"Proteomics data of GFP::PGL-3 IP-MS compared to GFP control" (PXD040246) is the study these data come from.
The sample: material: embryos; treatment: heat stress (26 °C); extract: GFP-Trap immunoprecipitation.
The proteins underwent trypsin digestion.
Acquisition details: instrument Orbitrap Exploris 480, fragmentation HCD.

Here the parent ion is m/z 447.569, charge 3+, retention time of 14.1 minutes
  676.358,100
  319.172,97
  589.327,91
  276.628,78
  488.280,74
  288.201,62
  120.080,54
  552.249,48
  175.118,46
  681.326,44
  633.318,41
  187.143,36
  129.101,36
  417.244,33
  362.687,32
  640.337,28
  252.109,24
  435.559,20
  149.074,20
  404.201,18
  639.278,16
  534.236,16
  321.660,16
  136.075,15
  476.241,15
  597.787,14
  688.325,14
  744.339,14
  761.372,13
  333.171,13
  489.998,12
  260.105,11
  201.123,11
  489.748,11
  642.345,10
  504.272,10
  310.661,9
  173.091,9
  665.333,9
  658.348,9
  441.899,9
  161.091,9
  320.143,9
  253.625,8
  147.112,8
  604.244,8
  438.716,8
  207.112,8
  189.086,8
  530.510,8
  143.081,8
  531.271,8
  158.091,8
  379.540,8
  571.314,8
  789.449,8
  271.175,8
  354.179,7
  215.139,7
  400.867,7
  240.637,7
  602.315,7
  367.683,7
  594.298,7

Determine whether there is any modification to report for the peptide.
No, nothing to report.

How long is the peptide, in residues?
12 residues in total.

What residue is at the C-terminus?
Arginine [R].

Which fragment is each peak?
ion	m/z
y6+	676.358
y5+	589.327
b5++	276.628
y4+	488.280
y2+	288.201
b5+	552.249
y1+	175.118
y3+	417.244
b2+	252.109
b5-H2O+	534.236
b6++	333.171
internal IS	201.123
internal TA	173.091
b6+	665.333
y6-H2O+	658.348
internal ST-CO	161.091
internal ST	189.086
y1-NH3+	158.091
y5-H2O+	571.314
y7+	789.449
y2-NH3+	271.175
y11++	602.315
b7-H2O++	367.683

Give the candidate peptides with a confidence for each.
HNKGDISTAELR, probability 0.99